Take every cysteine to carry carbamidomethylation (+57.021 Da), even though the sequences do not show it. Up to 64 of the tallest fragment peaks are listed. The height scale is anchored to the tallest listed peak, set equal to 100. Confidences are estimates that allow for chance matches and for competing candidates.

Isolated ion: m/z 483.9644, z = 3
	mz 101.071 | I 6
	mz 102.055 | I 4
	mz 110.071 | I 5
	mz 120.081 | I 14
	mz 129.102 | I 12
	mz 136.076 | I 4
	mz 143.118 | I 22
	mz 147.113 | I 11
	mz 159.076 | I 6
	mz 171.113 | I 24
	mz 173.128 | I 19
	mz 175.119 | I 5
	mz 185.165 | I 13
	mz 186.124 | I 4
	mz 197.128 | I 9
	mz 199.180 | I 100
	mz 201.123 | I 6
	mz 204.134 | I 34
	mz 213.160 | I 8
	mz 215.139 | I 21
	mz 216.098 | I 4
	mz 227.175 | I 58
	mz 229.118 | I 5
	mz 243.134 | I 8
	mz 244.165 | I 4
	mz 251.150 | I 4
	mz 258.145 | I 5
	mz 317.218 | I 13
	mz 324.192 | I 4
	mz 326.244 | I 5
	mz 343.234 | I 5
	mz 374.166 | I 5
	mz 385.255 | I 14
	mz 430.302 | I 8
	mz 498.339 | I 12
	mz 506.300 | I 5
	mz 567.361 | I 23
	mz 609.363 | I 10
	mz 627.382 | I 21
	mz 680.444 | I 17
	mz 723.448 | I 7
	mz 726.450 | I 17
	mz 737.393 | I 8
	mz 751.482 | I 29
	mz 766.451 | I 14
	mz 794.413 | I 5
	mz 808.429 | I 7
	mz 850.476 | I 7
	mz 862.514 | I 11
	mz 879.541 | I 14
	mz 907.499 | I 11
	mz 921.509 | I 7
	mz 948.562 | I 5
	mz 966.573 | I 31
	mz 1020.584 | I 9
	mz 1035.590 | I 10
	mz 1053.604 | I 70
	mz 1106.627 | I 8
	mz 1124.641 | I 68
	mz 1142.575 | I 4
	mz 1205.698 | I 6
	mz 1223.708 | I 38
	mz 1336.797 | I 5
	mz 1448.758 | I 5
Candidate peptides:
1) LLVASSQAIHLIGK: almost certain, 99%
PTMs: none
Theoretical neutral mass: 1448.8715 Da
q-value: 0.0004
Order not shown by the fragments: none
Marked peaks: 101.071 imm Q, 110.071 imm H, 129.102 y1-H2O, 143.118 int VA-CO, 147.113 y1, 159.076 int AS, 171.113 int VA, 185.165 int LV-CO, 186.124 y2-H2O, 199.180 a2, 204.134 y2, 213.160 int LV, 216.098 int SQ, 227.175 b2, 251.150 int IH, 258.145 int VAS, 317.218 y3, 326.244 b3, 374.166 int ASSQ, 430.302 y4, 567.361 y5, 680.444 y6, 751.482 y7, 862.514 y8-NH3, 879.541 y8, 948.562 y9-H2O, 966.573 y9, 1020.584 b10, 1035.590 y10-H2O, 1053.604 y10, 1106.627 y11-H2O, 1124.641 y11, 1205.698 y12-H2O, 1223.708 y12, 1336.797 y13

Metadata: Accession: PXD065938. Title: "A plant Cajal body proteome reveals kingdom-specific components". Origin (species): Nicotiana benthamiana. The sample: material: leaf nuclear fractions and isolated Cajal bodies; extract: fluorescence-activated sorted nuclei and particles, crosslink reversed; method: label-free, Orbitrap Exploris 480, top20 HCD; pooled peak list. Enzymatic digestion was performed using trypsin. Fragments with a clear isotope pattern were recalculated as singly charged ions.